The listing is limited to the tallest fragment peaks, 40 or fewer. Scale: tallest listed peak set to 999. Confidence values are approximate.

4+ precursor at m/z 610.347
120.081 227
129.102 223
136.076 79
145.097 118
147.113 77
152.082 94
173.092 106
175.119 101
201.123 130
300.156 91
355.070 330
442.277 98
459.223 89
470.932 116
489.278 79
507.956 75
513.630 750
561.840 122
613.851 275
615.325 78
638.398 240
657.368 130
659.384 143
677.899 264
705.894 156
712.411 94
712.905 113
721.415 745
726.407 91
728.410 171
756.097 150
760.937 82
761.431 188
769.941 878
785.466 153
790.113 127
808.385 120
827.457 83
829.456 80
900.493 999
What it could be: {"ATIRPVFDPSKVRASGPGLERGK": 0.99}
Chemical formula: C107H180N34O31
Calculated mass: 2437.3554 Da
Backbone bonds with an ion: 12 of 22
Observed mass: 2437.359 Da
Residues whose order the peaks leave open: A1-T2, I3-R4, P5-V6, V12-A14, S15-P17, G18-L19, E20-G22
Identified fragments:
120.081 227 imm. F
129.102 223 y1-H2O
136.076 79 n/a
145.097 118 a2
147.113 77 y1
152.082 94 n/a
173.092 106 b2
175.119 101 n/a
201.123 130 n/a
300.156 91 int(GLE)
355.070 330 n/a
442.277 98 b4
459.223 89 int(PVFD)
470.932 116 n/a
489.278 79 y4
507.956 75 n/a
513.630 750 b14³⁺
561.840 122 n/a
613.851 275 y12²⁺
615.325 78 n/a
638.398 240 b6
657.368 130 n/a
659.384 143 y6
677.899 264 y13²⁺
705.894 156 n/a
712.411 94 y14-H2O²⁺
712.905 113 y14-NH3²⁺
721.415 745 y14²⁺
726.407 91 n/a
728.410 171 n/a
756.097 150 y21³⁺
760.937 82 b14-H2O²⁺
761.431 188 b14-NH3²⁺
769.941 878 b14²⁺
785.466 153 b7
790.113 127 n/a
808.385 120 n/a
827.457 83 y16²⁺
829.456 80 n/a
900.493 999 b8

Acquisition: Sample species: Homo sapiens. The sample: clinical group: histologically normal; time: adult; material: spinal cord; extract: SDS-PAGE gel protein fractionation; method: gel fractionation, LTQ Orbitrap Elite; fraction: 04. Protein cleavage by trypsin. Fragmentation mode: HCD.